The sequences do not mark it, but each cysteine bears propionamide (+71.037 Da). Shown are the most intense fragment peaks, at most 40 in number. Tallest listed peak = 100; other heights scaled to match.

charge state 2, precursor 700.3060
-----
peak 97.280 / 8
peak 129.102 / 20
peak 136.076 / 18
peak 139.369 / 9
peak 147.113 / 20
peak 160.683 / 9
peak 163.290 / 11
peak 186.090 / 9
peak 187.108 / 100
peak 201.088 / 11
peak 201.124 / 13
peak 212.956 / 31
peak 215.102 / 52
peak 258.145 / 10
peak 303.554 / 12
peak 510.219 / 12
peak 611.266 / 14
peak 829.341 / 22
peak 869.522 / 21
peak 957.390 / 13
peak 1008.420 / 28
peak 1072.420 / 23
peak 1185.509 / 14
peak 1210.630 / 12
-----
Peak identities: 187.108 [a2], 215.102 [b2], 1008.420 [y8-CH4SO], 1072.420 [y8], 829.341 [y6], 129.102 [y1-H2O], 147.113 [y1], 611.266 [y5], 1185.509 [y9], 957.390 [y7], 510.219 [y4], 258.145 [y2-H2O]
Best hit: DVLDQW[+31.9898]TSM[+15.9949]EK (good)
Mods: dioxidation on W6 and oxidation on M9
Theoretical neutral mass: 1398.5973 Da
Error: +0.1 ppm
Explained intensity: 67%
Bond coverage: 7 of 10
Protein's organism: Bos taurus
Neutral mass: 1398.597 Da
Stretches of unproven order: D1-V2, S8-E10

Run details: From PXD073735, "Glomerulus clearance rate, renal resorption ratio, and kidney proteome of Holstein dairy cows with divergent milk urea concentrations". In terms of species, the sample is from Bos taurus. Sample conditions: strain: German Holstein; material: kidney cortex and medulla; medium: total mixed ration, 15% crude protein. Protein cleavage by trypsin. Instrument | Q Exactive HF.